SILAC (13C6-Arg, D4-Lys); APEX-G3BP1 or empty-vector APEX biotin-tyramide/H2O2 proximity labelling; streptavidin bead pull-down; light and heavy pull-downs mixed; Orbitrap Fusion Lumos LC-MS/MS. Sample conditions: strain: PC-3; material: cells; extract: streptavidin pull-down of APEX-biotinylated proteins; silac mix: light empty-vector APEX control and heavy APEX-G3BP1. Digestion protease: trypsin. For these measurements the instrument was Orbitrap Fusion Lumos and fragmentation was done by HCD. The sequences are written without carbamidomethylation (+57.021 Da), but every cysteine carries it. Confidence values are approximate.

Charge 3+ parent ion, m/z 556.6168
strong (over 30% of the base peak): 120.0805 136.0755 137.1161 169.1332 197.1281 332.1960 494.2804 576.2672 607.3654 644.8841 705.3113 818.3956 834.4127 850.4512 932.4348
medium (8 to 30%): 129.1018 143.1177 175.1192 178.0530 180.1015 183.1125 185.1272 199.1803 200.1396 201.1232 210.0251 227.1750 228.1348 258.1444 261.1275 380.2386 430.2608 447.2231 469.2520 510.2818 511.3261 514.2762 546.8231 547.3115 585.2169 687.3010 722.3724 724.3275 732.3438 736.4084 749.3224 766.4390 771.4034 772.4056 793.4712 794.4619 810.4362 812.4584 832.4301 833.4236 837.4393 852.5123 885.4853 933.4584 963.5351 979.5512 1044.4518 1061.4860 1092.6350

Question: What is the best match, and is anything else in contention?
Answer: {"K(+8.01)AGTQIENIEEDFR(+10.01)": 0.99}

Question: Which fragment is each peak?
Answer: imm F (120.0805), y1 (185.1272), y2 (332.1960), y3 (447.2231), b5 (494.2804), y4 (576.2672), b6 (607.3654), y5-H2O (687.3010), y5 (705.3113), b7 (736.4084), y6 (818.3956), b8-NH3 (833.4236), b8 (850.4512), y7 (932.4348), b9 (963.5351), y8-NH3 (1044.4518), y8 (1061.4860)

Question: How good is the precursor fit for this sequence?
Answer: Theoretical m/z = 556.6167, thus error = +0.3 ppm.

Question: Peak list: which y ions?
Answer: y1, y2, y3, y4, y5, y6, y7 and y8.

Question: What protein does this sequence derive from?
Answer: Alpha-actinin-1 (ACTN1, P12814), residues 47 to 60; it is shared, with other genes numbering 2.